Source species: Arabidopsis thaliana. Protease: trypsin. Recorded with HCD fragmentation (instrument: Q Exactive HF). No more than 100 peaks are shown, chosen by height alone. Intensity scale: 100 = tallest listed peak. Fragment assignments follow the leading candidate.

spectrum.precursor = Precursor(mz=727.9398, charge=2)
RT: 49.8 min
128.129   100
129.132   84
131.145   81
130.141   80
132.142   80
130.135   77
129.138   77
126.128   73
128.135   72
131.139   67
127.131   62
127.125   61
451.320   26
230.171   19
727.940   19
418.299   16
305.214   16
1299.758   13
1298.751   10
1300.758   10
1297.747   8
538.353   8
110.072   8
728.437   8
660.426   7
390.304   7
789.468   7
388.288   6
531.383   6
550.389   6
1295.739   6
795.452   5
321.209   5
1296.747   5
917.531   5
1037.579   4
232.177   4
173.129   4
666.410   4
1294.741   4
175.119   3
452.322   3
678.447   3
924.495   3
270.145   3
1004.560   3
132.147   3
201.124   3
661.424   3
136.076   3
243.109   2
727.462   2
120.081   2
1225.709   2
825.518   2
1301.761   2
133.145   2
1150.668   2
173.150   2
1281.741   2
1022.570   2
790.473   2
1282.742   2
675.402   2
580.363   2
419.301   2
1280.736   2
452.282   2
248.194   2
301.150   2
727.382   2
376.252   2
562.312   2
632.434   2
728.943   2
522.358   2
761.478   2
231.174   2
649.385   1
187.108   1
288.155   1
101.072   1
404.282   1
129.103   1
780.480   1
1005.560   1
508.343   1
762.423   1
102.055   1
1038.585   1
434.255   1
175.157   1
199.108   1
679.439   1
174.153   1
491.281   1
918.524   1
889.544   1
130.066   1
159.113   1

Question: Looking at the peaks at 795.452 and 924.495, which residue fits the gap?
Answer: The distance between the peaks is 129.043, which fits the residue mass of glutamate (E), 129.043.

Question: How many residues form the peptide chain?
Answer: Residue count: 7.

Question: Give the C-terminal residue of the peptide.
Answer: K (lysine).

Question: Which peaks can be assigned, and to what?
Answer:
imm Q: 101.072
imm E: 102.055
reporter: 126.128
reporter: 127.125
reporter: 127.131
reporter: 128.129
reporter: 128.135
reporter: 129.132
reporter: 129.138
reporter: 130.135
reporter: 130.141
reporter: 131.139
reporter: 131.145
reporter: 132.142
reporter: 132.147
reporter: 133.145
tag ion: 305.214
a1: 390.304
b1: 418.299
b1 M+1: 419.301
y1: 451.320
y1 M+1: 452.322
b2: 531.383
y2: 538.353
a3: 632.434
y3-NH3: 649.385
b3: 660.426
b3 M+1: 661.424
y3: 666.410
prec 2+: 727.940
prec 2+ M+1: 728.437
prec 2+ M+2: 728.943
a4: 761.478
b4: 789.468
b4 M+1: 790.473
y4: 795.452
b5: 917.531
y5: 924.495
b6: 1004.560
b6 M+1: 1005.560
y6: 1037.579
y6 M+1: 1038.585

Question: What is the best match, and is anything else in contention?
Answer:
- (tmtpro)-LLEEQSK(tmtpro) - 99%